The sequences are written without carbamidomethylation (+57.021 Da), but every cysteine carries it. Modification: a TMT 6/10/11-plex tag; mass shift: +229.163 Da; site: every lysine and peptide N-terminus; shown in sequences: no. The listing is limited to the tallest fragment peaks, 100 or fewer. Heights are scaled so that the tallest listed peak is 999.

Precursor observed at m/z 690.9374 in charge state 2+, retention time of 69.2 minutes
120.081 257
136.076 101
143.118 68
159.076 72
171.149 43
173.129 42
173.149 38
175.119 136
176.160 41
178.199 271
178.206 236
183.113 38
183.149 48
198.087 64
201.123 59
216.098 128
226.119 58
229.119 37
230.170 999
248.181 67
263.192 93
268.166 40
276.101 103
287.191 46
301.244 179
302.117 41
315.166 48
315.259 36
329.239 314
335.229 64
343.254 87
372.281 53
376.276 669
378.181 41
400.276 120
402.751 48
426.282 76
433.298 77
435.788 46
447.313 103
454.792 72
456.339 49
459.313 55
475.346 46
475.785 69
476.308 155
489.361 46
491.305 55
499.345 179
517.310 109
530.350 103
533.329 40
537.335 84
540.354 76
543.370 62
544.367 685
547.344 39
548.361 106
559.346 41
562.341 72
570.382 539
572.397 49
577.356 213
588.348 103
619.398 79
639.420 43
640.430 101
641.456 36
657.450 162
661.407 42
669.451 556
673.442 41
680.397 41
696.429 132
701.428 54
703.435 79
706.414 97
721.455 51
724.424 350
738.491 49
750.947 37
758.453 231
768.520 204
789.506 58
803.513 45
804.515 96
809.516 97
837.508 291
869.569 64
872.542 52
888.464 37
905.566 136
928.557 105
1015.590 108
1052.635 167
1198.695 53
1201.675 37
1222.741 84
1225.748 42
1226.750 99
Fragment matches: 376.276 (y1); 447.313 (y2); 544.367 (y3); 657.450 (y4); 804.515 (y5); 905.566 (y6); 1052.635 (y7); 329.239 (b1); 476.308 (b2); 577.356 (b3); 724.424 (b4); 837.508 (b5); 640.430 (y4-NH3); 559.346 (b3-H2O); 706.414 (b4-H2O); 301.244 (a1); 696.429 (a4); 809.516 (a5); 120.081 (immonium F); 230.170 (whole tag)
Sequence: VFTFLPAK
ID confidence: near certain
Calculated mass: 1379.8583 Da
Precursor mass error: +1.4 ppm
Explained intensity: 43%
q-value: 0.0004
Taxon: Mus musculus
Neutral mass: 1379.860 Da
Order taken from the database: none

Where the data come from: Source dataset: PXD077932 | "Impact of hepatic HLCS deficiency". Sample source (organism): Mus musculus. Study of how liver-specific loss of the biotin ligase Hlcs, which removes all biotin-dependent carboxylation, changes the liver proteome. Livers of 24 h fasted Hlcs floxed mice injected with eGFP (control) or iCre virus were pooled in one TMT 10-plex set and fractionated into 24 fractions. Sample details: run type: fraction series; material: liver; genotype: Hlcs floxed; time: 24 h fasted; tmt mix: eGFP-injected control and iCre-injected Hlcs liver knockout; fraction: 24. Protease: trypsin. The mass spectrometer used was Orbitrap Fusion Lumos, with HCD as the fragmentation method.